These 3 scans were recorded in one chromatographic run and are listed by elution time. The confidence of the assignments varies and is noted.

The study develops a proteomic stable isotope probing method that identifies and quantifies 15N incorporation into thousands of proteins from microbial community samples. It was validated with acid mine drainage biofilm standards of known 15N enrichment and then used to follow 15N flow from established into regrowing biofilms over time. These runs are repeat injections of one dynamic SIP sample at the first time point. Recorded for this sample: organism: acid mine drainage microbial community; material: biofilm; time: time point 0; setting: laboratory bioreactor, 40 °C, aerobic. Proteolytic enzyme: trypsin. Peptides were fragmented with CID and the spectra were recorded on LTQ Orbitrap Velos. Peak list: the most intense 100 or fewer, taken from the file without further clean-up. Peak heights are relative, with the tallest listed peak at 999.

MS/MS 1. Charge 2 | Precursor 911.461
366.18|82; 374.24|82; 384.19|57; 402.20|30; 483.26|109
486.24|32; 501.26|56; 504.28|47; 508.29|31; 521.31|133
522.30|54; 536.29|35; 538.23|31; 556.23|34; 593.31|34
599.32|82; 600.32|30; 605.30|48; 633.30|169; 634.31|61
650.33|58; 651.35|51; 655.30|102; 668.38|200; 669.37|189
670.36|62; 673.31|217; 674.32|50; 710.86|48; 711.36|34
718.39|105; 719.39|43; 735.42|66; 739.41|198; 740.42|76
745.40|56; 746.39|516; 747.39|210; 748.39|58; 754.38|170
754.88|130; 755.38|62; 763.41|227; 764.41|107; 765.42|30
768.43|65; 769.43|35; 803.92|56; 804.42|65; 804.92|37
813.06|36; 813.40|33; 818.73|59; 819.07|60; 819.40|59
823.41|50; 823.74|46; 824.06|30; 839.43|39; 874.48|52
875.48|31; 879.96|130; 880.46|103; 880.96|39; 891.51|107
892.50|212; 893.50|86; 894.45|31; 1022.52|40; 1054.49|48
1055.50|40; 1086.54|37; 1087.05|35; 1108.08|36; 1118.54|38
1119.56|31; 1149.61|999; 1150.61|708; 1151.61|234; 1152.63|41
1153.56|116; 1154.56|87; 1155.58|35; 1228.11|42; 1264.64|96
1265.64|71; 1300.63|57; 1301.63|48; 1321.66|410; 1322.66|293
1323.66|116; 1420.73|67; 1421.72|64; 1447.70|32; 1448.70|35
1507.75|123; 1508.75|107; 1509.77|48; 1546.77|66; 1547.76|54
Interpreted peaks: 522.30 = y4, 669.37 = y5, 768.43 = y6, 1149.61 = y9, 1264.64 = y10, 1321.66 = y11, 1420.73 = y12, 710.86 = y12^2, 1507.75 = y13, 754.38 = y13^2, 803.92 = y14^2, 839.43 = y15^2, 402.20 = b5, 501.26 = b6, 673.31 = b8, 1054.49 = b11, 1153.56 = b12, 1300.63 = b13, 1447.70 = b14, 1546.77 = b15, 504.28 = y4-18, 651.35 = y5-18, 384.19 = b5-18, 483.26 = b6-18, 655.30 = b8-18, 670.36 = y5 13C, 674.32 = b8 13C, 711.36 = y12^2 13C, 754.88 = y13^2 13C, 755.38 = y13^2 13C2, 769.43 = y6 13C, 804.42 = y14^2 13C, 804.92 = y14^2 13C2, 1055.50 = b11 13C, 1150.61 = y9 13C, 1151.61 = y9 13C2, 1154.56 = b12 13C, 1265.64 = y10 13C, 1301.63 = b13 13C, 1322.66 = y11 13C, 1323.66 = y11 13C2, 1448.70 = b14 13C, 1508.75 = y13 13C, 1509.77 = y13 13C2, 1547.76 = b15 13C
Likeliest peptide: GSAVSVGN(deam)PHFVFFVEK 0.99
Matched intensity: 56%; Neutral mass: 1820.907 Da

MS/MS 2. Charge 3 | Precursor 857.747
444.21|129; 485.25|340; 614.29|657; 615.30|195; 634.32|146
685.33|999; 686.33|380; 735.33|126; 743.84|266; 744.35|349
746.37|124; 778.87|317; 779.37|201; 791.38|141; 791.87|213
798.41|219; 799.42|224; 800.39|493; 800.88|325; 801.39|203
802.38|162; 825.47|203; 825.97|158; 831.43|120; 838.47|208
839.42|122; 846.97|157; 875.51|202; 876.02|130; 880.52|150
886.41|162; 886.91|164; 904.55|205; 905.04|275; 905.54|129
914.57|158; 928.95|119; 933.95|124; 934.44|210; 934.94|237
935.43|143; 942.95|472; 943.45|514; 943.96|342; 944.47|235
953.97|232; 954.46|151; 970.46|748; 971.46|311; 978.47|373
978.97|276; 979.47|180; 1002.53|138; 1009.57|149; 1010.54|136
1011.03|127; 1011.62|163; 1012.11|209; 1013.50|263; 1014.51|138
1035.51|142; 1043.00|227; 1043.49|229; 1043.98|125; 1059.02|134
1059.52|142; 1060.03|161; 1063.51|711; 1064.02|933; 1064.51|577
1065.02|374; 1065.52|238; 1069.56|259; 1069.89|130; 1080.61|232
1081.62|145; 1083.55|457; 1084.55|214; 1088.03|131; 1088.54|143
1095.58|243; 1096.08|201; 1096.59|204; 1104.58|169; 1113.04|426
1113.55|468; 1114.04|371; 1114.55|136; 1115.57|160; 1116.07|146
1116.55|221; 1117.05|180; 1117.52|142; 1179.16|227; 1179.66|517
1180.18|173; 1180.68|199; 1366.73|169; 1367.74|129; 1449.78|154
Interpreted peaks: 485.25 = y3, 614.29 = y4, 685.33 = y5, 798.41 = y6, 970.46 = y8, 1083.55 = y9, 778.87 = y13^2, 1063.51 = y18^2, 1113.04 = y19^2, 444.21 = b5, 1013.50 = b10, 743.84 = b14^2, 800.39 = b15^2, 886.41 = b17^2, 942.95 = b18^2, 978.47 = b19^2, 1043.00 = b20^2, 944.47 = y16-18^2, 735.33 = b14-17^2, 791.38 = b15-18^2, 791.87 = b15-17^2, 933.95 = b18-18^2, 934.44 = b18-17^2, 615.30 = y4 13C, 686.33 = y5 13C, 744.35 = b14^2 13C, 779.37 = y13^2 13C, 799.42 = y6 13C, 800.88 = b15^2 13C, 801.39 = b15^2 13C2, 886.91 = b17^2 13C, 934.94 = b18-17^2 13C, 943.45 = b18^2 13C, 943.96 = b18^2 13C2, 971.46 = y8 13C, 978.97 = b19^2 13C, 979.47 = b19^2 13C2, 1014.51 = b10 13C, 1064.02 = y18^2 13C, 1064.51 = y18^2 13C2, 1065.02 = y18^2 13C3, 1084.55 = y9 13C, 1113.55 = y19^2 13C, 1114.04 = y19^2 13C2, 1114.55 = y19^2 13C3
Likeliest peptide: TGGEVGYVHIPNMMLDGLAEFYR picked at isotope +2 0.99
Matched intensity: 61%; Neutral mass: 2570.219 Da (M+2 peak)

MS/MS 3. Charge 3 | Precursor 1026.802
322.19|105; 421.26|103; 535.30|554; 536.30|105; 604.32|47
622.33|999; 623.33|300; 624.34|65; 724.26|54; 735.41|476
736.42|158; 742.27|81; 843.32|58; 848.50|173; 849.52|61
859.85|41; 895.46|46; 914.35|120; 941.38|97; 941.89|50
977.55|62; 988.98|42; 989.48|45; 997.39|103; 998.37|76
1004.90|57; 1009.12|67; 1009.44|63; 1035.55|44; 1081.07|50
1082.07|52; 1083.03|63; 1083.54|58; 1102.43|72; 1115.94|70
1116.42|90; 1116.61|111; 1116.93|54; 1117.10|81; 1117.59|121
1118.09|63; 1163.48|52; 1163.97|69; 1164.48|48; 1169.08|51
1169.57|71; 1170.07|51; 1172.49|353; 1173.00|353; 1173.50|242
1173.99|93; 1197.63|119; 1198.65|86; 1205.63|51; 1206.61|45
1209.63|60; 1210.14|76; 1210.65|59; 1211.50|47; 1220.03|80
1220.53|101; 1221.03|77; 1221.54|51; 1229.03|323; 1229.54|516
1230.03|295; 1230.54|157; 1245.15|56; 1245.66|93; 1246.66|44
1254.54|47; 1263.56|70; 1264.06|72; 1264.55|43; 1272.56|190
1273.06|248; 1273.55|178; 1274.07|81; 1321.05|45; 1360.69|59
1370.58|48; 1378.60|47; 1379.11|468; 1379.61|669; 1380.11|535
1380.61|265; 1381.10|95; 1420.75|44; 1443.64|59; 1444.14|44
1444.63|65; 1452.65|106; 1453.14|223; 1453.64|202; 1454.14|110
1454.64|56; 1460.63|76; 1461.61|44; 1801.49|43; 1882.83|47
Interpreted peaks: 322.19 = y2, 421.26 = y3, 535.30 = y4, 622.33 = y5, 735.41 = y6, 848.50 = y7, 977.55 = y8, 1197.63 = y10, 1360.69 = y11, 988.98 = y17^2, 1083.03 = y19^2, 1169.08 = y21^2, 742.27 = b6, 843.32 = b7, 914.35 = b8, 1102.43 = b10, 1460.63 = b14, 604.32 = y5-18, 724.26 = b6-18, 997.39 = b9-18, 998.37 = b9-17, 536.30 = y4 13C, 623.33 = y5 13C, 624.34 = y5 13C2, 736.42 = y6 13C, 989.48 = y17^2 13C
Likeliest peptide: QM(ox)STN(deam)YTATSSTGLQ(deam)EYYGEILSNVFR 0.70; alternatively Q(deam)M(ox)STNYTATSSTGLQ(deam)EYYGEILSNVFR 0.25
The fragments leave the site open.
Neutral mass: 3077.384 Da